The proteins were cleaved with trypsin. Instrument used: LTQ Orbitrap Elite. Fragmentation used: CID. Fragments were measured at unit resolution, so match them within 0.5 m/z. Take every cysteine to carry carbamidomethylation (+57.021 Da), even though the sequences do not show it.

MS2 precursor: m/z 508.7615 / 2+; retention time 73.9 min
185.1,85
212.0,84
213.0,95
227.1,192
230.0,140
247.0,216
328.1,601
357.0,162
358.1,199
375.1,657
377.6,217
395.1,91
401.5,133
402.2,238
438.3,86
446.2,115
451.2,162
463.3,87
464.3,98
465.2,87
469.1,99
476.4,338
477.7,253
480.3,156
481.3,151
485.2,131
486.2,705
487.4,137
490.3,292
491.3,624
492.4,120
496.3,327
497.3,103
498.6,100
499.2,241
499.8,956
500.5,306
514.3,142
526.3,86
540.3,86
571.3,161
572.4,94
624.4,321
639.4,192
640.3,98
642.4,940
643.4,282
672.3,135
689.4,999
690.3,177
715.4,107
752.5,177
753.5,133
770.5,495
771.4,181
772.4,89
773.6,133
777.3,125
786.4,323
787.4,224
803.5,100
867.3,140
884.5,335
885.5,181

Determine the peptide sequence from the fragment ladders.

The neutral mass calculated from the precursor m/z 508.7615 and charge 2+ is 1015.508 Da.

The y series goes from the C-terminus, and its starting value is water plus a proton (19.018):
y2 247.0: +228.0 = a gap that may be D + L/I, or E + V, or M + P, or N + N (this step gives no order)
y3 375.1: +128.1 = K/Q
y4 446.2: +71.1 = A
y6 689.4: +243.2 = a gap that may be D + K/Q, or E + N, or G + W, or R + S (this step gives no order)
The gap from the last y ion to the whole peptide (MH+) is 327.1, which corresponds to unidentified residues

The b ladder begins at 1.007 (a proton) and is read from the N-terminus:
b2 227.1: +226.1 = a gap that may be E + P, or L/I + L/I (this step gives no order)
b3 328.1: +101.0 = T
b4 514.3: +186.2 = W
b5 571.3: +57.0 = G
b6 642.4: +71.1 = A
b7 770.5: +128.1 = K/Q
b8 884.5: +114.0 = N
Difference between MH+ less water and the last b ion: 114.0 = N

Together the steps give <gap 226.1>TWGA(K/Q)NN, with each open stretch written as its mass.

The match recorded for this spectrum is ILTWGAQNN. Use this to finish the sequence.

226.1: IL, 226.168 by calculation
Peptide mass: 1015.509 Da (calculated).

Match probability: 99%
Fragment annotation:
ion	m/z
b2	227.1
y2	247.0
b3	328.1
y3-H2O	357.0
y3-NH3	358.1
y3	375.1
y4	446.2
b4-H2O	496.3
b4-H2O isotope	497.3
p-H2O²⁺	499.8
b4	514.3
b5	571.3
b6-H2O	624.4
b6	642.4
b6 isotope	643.4
y6	689.4
y6 isotope	690.3
b7	770.5
b7 isotope	771.4
b8-NH3	867.3
b8	884.5
b8 isotope	885.5